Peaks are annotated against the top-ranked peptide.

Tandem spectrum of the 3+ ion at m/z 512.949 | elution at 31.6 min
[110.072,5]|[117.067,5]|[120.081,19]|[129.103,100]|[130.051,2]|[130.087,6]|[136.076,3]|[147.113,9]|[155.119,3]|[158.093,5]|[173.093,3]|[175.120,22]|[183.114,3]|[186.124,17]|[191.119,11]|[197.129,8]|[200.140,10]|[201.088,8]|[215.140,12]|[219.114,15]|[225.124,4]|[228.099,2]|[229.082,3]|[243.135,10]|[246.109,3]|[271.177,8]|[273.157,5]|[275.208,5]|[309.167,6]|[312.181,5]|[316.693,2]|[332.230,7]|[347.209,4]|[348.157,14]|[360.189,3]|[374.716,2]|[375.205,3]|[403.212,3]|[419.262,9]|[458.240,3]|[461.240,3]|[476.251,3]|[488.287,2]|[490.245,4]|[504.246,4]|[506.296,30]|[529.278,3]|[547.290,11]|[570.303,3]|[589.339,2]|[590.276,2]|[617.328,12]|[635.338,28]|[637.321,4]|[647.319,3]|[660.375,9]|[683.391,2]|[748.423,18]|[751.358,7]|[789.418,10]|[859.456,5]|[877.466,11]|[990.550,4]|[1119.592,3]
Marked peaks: 147.113 is y1 +K; 275.208 is y2 +K; 332.230 is y3 +G; 419.262 is y4 +S; 506.296 is y5 +S; 635.338 is y6 +E; 748.423 is y7 +I; 374.716 is y7++; 877.466 is y8 +E; 990.550 is y9 +I; 1119.592 is y10 +E; 200.140 is b2 +AK; 347.209 is b3 +F; 547.290 is b5 +AE; 660.375 is b6 +I; 789.418 is b7 +E; 129.103 is y1-H2O; 130.087 is y1-NH3; 488.287 is y5-H2O; 617.328 is y6-H2O; 309.167 is y6-H2O++; 859.456 is y8-H2O; 183.114 is b2-NH3; 529.278 is b5-H2O; 173.093 is internal AE-CO; 186.124 is internal GK; 191.119 is internal FA-CO; 201.088 is internal AE; 215.140 is internal EI-CO; 219.114 is internal FA; 225.124 is internal EI-H2O; 243.135 is internal EI; 273.157 is internal SGK; 348.157 is internal FAE; 360.189 is internal SSGK; 461.240 is internal FAEI; 476.251 is internal KFAE; 120.081 is immonium F
Best hit: AKFAEIEIESSGKK (very high)
Elemental formula: C68H113N17O23; Intensity explained: 79%; Bond coverage: 12 of 13; Neutral mass: 1535.825 Da; Order not shown by the fragments: A1-K2

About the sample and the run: The study covers Candidatus Kuenenia stuttgartensis and Candidatus Brocadia sapporoensis. The sample: material: enrichment culture biomass. The protein sample was treated with trypsin for digestion. The mass spectrometer used was Q Exactive, with HCD as the fragmentation method.